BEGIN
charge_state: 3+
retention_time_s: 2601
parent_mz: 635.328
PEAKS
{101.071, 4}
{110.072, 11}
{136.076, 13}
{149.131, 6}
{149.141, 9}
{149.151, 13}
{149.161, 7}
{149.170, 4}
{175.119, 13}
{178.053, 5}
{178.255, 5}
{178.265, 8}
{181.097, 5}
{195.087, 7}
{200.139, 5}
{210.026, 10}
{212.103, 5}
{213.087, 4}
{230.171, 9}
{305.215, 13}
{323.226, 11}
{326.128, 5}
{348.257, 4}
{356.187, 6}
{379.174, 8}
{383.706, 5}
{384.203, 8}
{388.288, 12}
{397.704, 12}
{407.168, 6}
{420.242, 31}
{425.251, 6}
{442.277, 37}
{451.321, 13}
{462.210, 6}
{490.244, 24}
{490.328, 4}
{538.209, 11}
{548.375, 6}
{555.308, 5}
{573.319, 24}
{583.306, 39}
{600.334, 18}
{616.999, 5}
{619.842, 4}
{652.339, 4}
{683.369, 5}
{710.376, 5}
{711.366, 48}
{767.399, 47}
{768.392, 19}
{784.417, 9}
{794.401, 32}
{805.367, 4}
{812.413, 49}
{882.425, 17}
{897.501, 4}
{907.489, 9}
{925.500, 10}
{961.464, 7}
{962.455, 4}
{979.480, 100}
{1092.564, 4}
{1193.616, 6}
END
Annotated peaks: 175.119 (y1 +R), 442.277 (y4 +PAV), 573.319 (y5 +M), 710.376 (y6 +H), 767.399 (y7 +G), 384.203 (y7++), 882.425 (y8 +D), 979.480 (y9 +P), 490.244 (y9++), 1092.564 (y10 +L), 1193.616 (y11 +T), 420.242 (b1 +[TMTpro]-D), 583.306 (b2 +Y), 711.366 (b3 +Q), 812.413 (b4 +T), 925.500 (b5 +L), 425.251 (y4-NH3), 961.464 (y9-H2O), 962.455 (y9-NH3), 652.339 (y12-H2O++), 794.401 (b4-H2O), 907.489 (b5-H2O), 555.308 (a2), 683.369 (a3), 784.417 (a4), 897.501 (a5), 195.087 (GH internal), 213.087 (PD internal), 326.128 (GHM internal), 407.168 (PDGH internal), 538.209 (PDGHM internal), 101.071 (immonium Q), 110.072 (immonium H), 136.076 (immonium Y), 305.215 (whole tag)
Best candidate: [TMTpro]-DYQTLPDGHMPAVR 99%
Theoretical neutral mass: 1902.9583 Da; Protein: Actin-binding LIM protein 1 (Ablim1, Q8K4G5); Protein positions: 770-783; Organism: Mus musculus; Observed mass: 1902.962 Da; Order taken from the database: P11-V13

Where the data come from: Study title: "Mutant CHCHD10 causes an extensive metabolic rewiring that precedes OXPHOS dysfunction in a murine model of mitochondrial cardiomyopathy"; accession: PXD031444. This one is from Mus musculus. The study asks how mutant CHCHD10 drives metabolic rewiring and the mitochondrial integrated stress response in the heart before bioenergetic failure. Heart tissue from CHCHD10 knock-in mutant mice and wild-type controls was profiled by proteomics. Conditions of this sample: material: heart. The proteins had been digested by trypsin. The peptide ions were fragmented by HCD; the mass spectrometer was Orbitrap Fusion Lumos.